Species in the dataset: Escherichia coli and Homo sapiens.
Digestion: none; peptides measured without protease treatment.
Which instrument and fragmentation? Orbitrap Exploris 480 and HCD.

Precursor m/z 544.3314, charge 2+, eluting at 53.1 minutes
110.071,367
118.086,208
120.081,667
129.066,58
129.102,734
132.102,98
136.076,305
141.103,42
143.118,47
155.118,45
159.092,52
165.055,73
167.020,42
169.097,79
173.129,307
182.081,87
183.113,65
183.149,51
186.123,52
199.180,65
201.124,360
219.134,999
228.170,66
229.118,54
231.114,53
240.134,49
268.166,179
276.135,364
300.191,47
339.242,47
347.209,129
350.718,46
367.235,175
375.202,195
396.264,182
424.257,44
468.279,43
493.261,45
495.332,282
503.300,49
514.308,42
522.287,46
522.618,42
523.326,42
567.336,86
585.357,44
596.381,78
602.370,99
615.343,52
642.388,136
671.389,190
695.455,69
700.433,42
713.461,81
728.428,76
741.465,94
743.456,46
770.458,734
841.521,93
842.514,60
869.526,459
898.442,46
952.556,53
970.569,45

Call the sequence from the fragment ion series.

Precursor at m/z 544.3314 and 2+, hence neutral mass 1086.648 Da.

y ladder (C-terminus first), start = water + proton (19.018):
y1 118.086: +99.068 = V
y2 219.134: +101.048 = T
y(n) 585.357: +366.223 = a gap (residues unknown)
y(n) 713.461: +128.104 = K
Last y ion to whole peptide (MH+): 374.19 = a gap (residues unknown)

From the N-terminus, the b series, with one proton (1.007) as its origin:
b(n) 129.066: +128.059 = a gap that fits Q, or A + G (order open)
b(n) 276.135: +147.069 = F
b(n) 375.202: +99.067 = V
b(n) 503.300: +128.098 = K
b(n) 671.389: +168.089 = a gap that fits A + P (order open)
b(n) 770.458: +99.069 = V
b(n) 869.526: +99.068 = V
b(n) 970.569: +101.043 = T
Gap from the last b ion to MH+ - H2O: 99.08 = V

Sequence with mass gaps: [128.059]FVK[168.089]VVTV.

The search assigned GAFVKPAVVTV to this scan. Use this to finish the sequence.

- GA: calculated 128.059, observed 128.059
- PA: calculated 168.090, observed 168.089
Its calculated mass is 1086.644 Da, and the precursor gives 1086.648.

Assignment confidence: near certain
Peak identities: 219.134 y2 | 770.458 b8 | 120.081 immonium F | 869.526 b9 | 276.135 b3 | 201.124 y2-H2O | 118.086 y1 | 375.202 b4 | 671.389 b7 | 396.264 int(VKPA) | 268.166 int(PAV) | 367.235 int(PAVV) | 347.209 a4 | 713.461 y7 | 169.097 int(PA) | 695.455 y7-H2O | 228.170 int(VK) | 129.066 b2 | 952.556 b10-H2O | 503.300 b5 | 300.191 y3-H2O | 970.569 b10 | 585.357 y6 | 141.103 int(PA-CO)